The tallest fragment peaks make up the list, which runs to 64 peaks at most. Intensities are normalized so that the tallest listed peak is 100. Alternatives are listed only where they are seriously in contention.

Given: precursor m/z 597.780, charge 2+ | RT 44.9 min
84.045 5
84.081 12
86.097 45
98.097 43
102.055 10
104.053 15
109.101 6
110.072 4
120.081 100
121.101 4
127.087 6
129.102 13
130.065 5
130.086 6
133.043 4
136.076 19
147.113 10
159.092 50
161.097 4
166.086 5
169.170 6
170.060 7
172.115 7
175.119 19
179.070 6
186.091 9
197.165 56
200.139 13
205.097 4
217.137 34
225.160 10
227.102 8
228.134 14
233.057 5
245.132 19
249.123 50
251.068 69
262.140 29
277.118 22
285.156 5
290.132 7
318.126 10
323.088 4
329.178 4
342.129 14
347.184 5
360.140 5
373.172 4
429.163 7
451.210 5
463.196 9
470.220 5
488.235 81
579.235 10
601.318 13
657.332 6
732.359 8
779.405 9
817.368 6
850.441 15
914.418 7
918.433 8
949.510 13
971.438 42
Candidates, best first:
1. FEWMIPQ(+0.98)DK (almost certain, 98%)
Elemental formula: C56H79N11O16S | Monoisotopic mass: 1193.5427 Da | Bonds covered: 6 of 8 | Observed mass: 1193.545 Da | Residues the ladder does not order: F1-E2, P6-Q7
Peak annotations:
ion	m/z
imm(E-H2O)	84.045
imm(K-NH3)	84.081
imm(L/I)	86.097
imm(E)	102.055
imm(M)	104.053
imm(F)	120.081
y1-H2O	129.102
y1-NH3	130.086
y1	147.113
imm(W)	159.092
internal MI-CO	217.137
internal PQ(+0.98)	227.102
internal MI	245.132
a2	249.123
y2	262.140
b2	277.118
internal WM-CO	290.132
internal WM	318.126
internal PQ(+0.98)D	342.129
y3-H2O	373.172
y7-NH3²⁺	451.210
b3	463.196
y4-H2O	470.220
y4	488.235
y5	601.318
y6	732.359
y7	918.433

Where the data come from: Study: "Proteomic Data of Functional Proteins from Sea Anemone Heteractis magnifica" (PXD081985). The sample: organism: Heteractis magnifica; material: tentacle tissue. Proteins were digested with trypsin. Peptides were fragmented with HCD and the spectra were recorded on Q Exactive.